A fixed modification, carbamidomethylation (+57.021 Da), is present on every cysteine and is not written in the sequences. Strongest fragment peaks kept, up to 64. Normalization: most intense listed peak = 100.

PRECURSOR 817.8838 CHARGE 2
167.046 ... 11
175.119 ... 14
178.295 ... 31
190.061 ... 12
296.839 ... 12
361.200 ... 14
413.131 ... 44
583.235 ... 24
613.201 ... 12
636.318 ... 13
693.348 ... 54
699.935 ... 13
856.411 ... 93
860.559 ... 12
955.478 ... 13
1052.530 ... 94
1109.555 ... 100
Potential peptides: {"[-17.0265]-QEGDLGPVYGFQWR": "99%"}
Precursor error: +0.3 ppm; Explained intensity: 79%; Bonds covered: 8 of 13; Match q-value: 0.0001; Source protein: Thymidylate synthase (Tyms, P07607); Position in protein: 121-134; Protein's organism: Mus musculus; Order not shown by the fragments: Q1-D4, G10-Q12
Fragment annotation: 175.119 = y1 | 361.200 = y2 | 413.131 = b4 | 583.235 = b6 | 693.348 = y5 | 856.411 = y6 | 955.478 = y7 | 1052.530 = y8 | 1109.555 = y9

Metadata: This sample is of Mus musculus origin. Conditions of this sample: strain: GC-1 spermatogonial cell line; material: cell lysate; genotype: Flag-SENP8 overexpression; extract: anti-Flag immunoprecipitation, in-gel digest. For digestion, trypsin was used. The data come from Orbitrap Fusion Lumos. Fragment peaks have been charge-reduced to 1+ wherever their charge could be determined.